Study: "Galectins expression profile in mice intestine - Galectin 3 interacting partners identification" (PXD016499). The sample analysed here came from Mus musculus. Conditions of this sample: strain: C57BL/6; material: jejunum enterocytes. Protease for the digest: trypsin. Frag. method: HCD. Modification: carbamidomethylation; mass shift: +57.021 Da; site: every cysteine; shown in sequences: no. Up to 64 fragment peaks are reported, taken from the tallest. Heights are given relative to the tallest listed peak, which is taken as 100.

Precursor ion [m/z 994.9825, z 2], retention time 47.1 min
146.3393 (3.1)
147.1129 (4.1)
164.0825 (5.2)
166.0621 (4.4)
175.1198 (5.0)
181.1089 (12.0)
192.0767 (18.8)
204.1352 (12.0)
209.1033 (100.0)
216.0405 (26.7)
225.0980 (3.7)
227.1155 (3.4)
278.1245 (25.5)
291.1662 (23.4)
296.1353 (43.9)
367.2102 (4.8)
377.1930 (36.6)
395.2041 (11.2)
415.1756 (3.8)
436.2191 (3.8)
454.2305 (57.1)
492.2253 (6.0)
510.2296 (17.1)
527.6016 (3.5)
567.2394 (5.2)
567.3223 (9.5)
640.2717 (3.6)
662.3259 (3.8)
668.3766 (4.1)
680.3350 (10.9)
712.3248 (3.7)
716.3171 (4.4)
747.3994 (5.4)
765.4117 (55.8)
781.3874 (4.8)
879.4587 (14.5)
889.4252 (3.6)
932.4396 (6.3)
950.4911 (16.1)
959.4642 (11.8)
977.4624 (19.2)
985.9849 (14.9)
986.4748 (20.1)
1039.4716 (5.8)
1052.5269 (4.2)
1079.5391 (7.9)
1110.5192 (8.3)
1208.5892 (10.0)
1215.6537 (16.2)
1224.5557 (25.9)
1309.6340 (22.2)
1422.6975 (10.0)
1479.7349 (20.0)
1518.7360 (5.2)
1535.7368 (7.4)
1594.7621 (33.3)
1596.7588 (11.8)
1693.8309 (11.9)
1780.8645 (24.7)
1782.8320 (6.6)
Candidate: AHSVN[Deamidated]GITEEANPTIYSGK
Confidence: near certain
Monoisotopic mass: 1987.9487 Da; Intensity explained: 81%; Backbone bonds with an ion: 17 of 18; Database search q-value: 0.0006; Source protein: Cold shock domain-containing protein E1 (Csde1, Q91W50); Protein positions: 582-600; Taxon: Mus musculus; Observed mass: 1987.950 Da
Annotated peaks:
147.1129	y1 +K
204.1352	y2 +G
291.1662	y3 +S
454.2305	y4 +Y
567.3223	y5 +I
765.4117	y7 +PT
879.4587	y8 +N
950.4911	y9 +A
1079.5391	y10 +E
1208.5892	y11 +E
1309.6340	y12 +T
1422.6975	y13 +I
1479.7349	y14 +G
1594.7621	y15 +N[Deamidated]
1693.8309	y16 +V
1780.8645	y17 +S
959.4642	y18²⁺ +H
209.1033	b2 +AH
296.1353	b3 +S
395.2041	b4 +V
510.2296	b5 +N[Deamidated]
680.3350	b7 +GI
781.3874	b8 +T
1039.4716	b10 +EE
1110.5192	b11 +A
1224.5557	b12 +N
1535.7368	b15 +PTI
436.2191	y4-H2O
747.3994	y7-H2O
278.1245	b3-H2O
377.1930	b4-H2O
492.2253	b5-H2O
662.3259	b7-H2O
181.1089	a2
367.2102	a4
985.9849	prec-H2O²⁺
986.4748	prec-NH3²⁺
225.0980	int(HS)